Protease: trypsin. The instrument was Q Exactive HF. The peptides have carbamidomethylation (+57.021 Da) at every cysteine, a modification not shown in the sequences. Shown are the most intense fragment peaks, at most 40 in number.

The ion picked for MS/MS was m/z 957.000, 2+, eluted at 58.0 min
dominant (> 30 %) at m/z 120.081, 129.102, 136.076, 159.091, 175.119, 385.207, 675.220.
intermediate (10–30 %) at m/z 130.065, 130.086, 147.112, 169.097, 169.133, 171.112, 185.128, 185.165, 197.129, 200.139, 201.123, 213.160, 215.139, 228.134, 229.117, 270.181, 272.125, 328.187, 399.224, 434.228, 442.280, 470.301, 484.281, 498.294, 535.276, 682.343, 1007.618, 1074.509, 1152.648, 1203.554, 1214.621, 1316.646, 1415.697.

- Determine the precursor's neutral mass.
  1911.985 Da, obtained as 2 × (m/z − 1.00728).

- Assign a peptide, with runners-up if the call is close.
  LGVDIVIESTGFFTDATK (confidence 99%)

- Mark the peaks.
  y1 at 147.112, y4 at 434.228, y5 at 535.276, y6 at 682.343, y10 at 1074.509, y11 at 1203.554, y12 at 1316.646, y13 at 1415.697, b2 at 171.112, b3 at 270.181, b4 at 385.207, b5 at 498.294, y1-H2O at 129.102, y1-NH3 at 130.086, a5 at 470.301, internal GVD at 272.125, internal VDI at 328.187, imm. F at 120.081

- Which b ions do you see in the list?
  b2, b3, b4 and b5.

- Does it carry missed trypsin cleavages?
  There are none.